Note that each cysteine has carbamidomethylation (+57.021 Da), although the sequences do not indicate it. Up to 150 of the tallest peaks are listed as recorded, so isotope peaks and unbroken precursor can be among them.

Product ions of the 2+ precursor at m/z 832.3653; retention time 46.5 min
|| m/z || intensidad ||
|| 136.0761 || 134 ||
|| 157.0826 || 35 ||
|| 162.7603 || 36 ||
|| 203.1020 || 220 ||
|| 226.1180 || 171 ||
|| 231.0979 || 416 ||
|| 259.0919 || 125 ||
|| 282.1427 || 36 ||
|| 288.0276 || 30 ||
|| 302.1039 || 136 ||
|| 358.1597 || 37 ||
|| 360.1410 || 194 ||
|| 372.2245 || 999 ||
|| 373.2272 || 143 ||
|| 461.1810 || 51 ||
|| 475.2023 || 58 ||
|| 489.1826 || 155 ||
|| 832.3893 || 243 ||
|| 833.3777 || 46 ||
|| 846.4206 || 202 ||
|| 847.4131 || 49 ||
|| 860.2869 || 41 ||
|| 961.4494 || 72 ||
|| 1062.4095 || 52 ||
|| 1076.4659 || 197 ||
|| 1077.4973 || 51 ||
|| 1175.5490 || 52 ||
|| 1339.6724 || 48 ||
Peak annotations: 372.2245 y(3) | 846.4206 y(7) | 961.4494 y(8) | 1076.4659 y(9) | 1175.5490 y(10) | 231.0979 b(2) | 360.1410 b(3) | 489.1826 b(4) | 203.1020 a(2) | 226.1180 int(PQ) | 259.0919 int(EE) | 358.1597 int(EEV) | 475.2023 int(PM[+15.9949]MV) | 373.2272 y(3)+i
Sequence: TEEEVDDPM[+15.9949]MVPQK (prob. 55%); or TEEEVDDPMM[+15.9949]VPQK (prob. 45%)
Observed mass: 1662.716 Da

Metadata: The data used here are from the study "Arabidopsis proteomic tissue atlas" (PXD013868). The sample was sourced from Arabidopsis thaliana. Sample details: strain: Columbia-0; genotype: wild type. Digested with trypsin. Instrument: Q Exactive HF (fragmentation by HCD).